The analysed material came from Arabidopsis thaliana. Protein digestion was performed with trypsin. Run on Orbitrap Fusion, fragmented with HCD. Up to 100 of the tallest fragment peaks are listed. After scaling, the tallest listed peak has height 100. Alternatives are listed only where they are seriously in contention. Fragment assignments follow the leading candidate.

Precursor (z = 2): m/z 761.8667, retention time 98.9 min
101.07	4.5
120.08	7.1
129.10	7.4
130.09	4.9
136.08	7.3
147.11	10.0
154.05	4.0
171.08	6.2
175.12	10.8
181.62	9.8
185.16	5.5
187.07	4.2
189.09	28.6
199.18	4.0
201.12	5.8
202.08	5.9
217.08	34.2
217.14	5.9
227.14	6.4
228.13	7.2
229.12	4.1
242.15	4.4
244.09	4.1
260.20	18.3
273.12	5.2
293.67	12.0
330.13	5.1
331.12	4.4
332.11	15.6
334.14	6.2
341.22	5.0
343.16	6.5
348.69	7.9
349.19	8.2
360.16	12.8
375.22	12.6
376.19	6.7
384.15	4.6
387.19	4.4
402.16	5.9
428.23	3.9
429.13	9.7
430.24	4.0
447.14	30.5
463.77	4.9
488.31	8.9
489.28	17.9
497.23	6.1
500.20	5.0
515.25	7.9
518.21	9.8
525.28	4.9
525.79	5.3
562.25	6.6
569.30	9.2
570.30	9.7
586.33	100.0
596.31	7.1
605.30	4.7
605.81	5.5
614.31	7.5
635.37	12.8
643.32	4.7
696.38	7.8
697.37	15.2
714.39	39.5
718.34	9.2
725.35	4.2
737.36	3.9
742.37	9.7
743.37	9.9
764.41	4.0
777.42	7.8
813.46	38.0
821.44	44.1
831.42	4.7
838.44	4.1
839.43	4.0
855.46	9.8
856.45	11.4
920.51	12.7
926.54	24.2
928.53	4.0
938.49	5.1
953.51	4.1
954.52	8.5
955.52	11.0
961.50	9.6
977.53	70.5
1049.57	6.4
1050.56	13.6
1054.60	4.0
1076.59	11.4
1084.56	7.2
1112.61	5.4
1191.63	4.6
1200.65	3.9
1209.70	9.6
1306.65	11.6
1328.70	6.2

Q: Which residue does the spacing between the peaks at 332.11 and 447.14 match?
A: Taking the difference yields 115.03, in agreement with aspartate (D), residue mass 115.03.

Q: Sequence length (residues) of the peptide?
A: A total of 14 residues.

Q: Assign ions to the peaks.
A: 147.11 -> y1 +K, 260.20 -> y2 +L, 375.22 -> y3 +D, 488.31 -> y4 +L, 635.37 -> y5 +F, 764.41 -> y6 +E, 821.44 -> y7 +G, 920.51 -> y8 +V, 977.53 -> y9 +G, 1076.59 -> y10 +V, 1191.63 -> y11 +D, 596.31 -> y11 2+, 1306.65 -> y12 +D, 718.34 -> y13 2+ +E, 217.08 -> b2 +SE, 332.11 -> b3 +D, 447.14 -> b4 +D, 129.10 -> y1-H2O, 130.09 -> y1-NH3, 429.13 -> b4-H2O, 189.09 -> a2, 330.13 -> internal-DDV, 334.14 -> internal-GEF, 343.16 -> internal-GVGE, 376.19 -> internal-FLD, 120.08 -> imm. F

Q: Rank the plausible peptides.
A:
1. SEDDVGVGEFLDLK | very strong